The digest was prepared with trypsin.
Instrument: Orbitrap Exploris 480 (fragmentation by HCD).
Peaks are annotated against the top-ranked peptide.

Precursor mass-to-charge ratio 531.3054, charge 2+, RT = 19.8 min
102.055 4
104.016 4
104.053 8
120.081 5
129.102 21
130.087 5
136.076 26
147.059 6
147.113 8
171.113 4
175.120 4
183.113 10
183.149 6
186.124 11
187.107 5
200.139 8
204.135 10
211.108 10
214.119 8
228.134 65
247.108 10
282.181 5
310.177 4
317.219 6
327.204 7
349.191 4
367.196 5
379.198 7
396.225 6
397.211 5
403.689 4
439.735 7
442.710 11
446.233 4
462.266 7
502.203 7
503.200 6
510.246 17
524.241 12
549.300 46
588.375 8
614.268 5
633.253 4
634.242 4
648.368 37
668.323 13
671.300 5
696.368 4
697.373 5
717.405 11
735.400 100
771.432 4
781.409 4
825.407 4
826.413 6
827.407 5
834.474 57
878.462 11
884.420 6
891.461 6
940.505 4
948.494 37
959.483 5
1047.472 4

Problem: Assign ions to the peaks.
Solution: 175.120 y1, 187.107 internal-VS, 200.139 a2, 211.108 b2-17, 228.134 b2, 310.177 b3-17, 327.204 b3, 396.225 b4-18, 397.211 b4-17, 462.266 y4, 549.300 y5, 648.368 y6, 735.400 y7, 834.474 y8

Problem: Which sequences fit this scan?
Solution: {"LNVSVSTVSR": 0.90}
Further peaks fit a co-eluting peptide: VNPHHGGQGYVTPIDSVGYK, charge 4, m/z 532.02; its peaks: 147.113 y1, 214.119 b2, 367.196 y3, 668.323 y6, 781.409 y7, 878.462 y8, 1047.472 b10